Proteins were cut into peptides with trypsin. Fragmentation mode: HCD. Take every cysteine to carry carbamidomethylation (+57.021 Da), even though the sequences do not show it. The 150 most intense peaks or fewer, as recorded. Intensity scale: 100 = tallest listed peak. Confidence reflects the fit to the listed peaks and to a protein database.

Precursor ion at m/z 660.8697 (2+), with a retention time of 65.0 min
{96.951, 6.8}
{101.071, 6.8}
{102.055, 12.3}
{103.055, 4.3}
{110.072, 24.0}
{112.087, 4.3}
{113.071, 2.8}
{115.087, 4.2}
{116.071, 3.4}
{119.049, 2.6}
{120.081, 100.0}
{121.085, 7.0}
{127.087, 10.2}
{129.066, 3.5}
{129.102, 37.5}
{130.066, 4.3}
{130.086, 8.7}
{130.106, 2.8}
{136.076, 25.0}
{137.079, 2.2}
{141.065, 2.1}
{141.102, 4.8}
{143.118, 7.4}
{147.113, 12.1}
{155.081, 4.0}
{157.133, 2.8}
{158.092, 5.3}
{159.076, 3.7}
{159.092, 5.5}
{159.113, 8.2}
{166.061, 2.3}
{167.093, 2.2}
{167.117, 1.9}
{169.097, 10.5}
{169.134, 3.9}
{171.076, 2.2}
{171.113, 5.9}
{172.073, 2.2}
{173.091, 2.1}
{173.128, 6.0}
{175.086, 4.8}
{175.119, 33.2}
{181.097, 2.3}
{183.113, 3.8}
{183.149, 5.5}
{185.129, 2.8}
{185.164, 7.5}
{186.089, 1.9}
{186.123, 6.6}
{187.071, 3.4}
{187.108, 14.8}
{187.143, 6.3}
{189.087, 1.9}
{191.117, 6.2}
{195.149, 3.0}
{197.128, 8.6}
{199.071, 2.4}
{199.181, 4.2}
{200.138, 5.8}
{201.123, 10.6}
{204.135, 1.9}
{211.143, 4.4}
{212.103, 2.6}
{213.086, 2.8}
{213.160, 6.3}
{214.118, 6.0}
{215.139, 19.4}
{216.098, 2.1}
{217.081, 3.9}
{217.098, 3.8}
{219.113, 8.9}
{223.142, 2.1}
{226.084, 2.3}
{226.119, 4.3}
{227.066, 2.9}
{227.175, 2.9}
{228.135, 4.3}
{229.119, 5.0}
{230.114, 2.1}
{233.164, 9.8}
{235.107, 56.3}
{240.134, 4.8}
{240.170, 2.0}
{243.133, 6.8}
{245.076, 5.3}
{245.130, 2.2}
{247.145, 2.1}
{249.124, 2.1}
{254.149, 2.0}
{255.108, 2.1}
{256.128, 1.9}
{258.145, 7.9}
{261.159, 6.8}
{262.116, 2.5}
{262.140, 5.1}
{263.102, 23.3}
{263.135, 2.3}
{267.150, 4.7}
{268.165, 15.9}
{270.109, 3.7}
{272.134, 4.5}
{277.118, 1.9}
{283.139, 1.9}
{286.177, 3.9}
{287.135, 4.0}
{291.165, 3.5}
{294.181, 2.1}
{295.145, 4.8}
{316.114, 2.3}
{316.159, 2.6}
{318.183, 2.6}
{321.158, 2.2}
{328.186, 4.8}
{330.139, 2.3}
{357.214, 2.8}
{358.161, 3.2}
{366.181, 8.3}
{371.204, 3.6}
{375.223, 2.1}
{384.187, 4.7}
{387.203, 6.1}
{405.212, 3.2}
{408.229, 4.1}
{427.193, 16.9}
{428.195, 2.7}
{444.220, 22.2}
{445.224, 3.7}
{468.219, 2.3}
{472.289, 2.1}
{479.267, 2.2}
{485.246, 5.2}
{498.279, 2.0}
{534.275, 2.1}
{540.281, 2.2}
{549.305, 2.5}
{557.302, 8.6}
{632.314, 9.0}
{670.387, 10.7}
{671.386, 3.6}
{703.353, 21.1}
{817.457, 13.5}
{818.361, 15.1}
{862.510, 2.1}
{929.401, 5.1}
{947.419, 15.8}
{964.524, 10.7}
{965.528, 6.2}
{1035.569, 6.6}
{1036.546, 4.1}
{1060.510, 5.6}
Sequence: VSVAFFLIPGDR
ID confidence: 0.99
Mods: none
Theoretical neutral mass: 1319.7238 Da
Residues the ladder does not order: V1-S2, P9-D11
What each peak is: 112.087 imm(R-NH3); 120.081 imm(F); 121.085 imm(F) isotope; 158.092 y1-NH3; 159.113 a2; 169.097 b2-H2O; 175.119 y1; 187.108 b2; 240.134 internal SVA-H2O; 258.145 internal SVA; 268.165 b3-H2O; 270.109 internal PGD; 272.134 y2-H2O; 286.177 b3; 318.183 internal VAF; 330.139 y3-NH3; 357.214 b4; 366.181 internal AFF; 405.212 internal SVAF; 408.229 internal FFL; 427.193 y4-NH3; 428.195 y4-NH3 isotope; 444.220 y4; 445.224 y4 isotope; 479.267 internal AFFL; 540.281 y5-NH3; 557.302 y5; 670.387 y6; 671.386 y6 isotope; 817.457 y7; 964.524 y8; 965.528 y8 isotope; 1035.569 y9